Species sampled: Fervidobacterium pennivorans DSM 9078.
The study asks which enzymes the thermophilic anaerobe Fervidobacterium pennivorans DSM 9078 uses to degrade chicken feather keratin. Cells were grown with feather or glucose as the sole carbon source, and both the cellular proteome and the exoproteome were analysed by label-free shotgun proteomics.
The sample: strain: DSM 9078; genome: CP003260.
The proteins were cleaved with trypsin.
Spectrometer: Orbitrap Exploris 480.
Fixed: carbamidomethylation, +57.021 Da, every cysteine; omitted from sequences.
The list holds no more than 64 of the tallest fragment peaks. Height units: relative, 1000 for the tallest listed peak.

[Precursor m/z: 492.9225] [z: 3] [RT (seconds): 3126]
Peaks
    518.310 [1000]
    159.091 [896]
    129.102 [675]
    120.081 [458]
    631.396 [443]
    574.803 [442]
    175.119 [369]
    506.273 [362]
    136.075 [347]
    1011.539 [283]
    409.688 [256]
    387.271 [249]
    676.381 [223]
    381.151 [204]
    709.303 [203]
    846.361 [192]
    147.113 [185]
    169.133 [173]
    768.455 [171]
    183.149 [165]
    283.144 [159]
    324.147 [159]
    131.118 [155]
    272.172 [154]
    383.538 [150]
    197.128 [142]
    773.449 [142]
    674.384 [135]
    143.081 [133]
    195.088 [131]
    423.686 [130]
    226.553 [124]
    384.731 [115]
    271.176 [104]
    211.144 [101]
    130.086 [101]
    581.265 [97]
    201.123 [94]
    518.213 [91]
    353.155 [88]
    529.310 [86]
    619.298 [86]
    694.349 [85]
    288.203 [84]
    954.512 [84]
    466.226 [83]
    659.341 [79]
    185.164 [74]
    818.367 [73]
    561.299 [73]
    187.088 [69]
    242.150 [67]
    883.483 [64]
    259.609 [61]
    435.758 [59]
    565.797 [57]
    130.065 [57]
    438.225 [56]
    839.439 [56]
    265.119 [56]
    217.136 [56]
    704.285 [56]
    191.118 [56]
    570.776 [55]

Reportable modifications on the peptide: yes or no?
No modifications to list.

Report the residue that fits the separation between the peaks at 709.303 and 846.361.
Subtraction gives 137.058, which matches the residue mass of histidine (H) (137.059).

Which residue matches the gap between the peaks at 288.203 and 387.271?
Between the peaks lies a gap of 99.068, matching valine (V), for which the residue mass is 99.068.

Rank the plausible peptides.
1) AAWHGADHIMVIR - 0.99

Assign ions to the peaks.
b(2) (143.081), imm. W (159.091), y(1) (175.119), HG internal (195.088), y(2)-NH3 (271.176), y(2) (288.203), WH internal (324.147), HGAD internal (381.151), y(10)+++ (383.538), y(6)++ (384.731), y(3) (387.271), b(8)++ (423.686), y(9)++ (506.273), y(4) (518.310), y(10)-H2O++ (565.797), y(10)++ (574.803), y(5) (631.396), y(12)-H2O++ (694.349), b(7) (709.303), y(6) (768.455), a(8) (818.367), b(8) (846.361), y(7) (883.483), y(8) (954.512), y(9) (1011.539)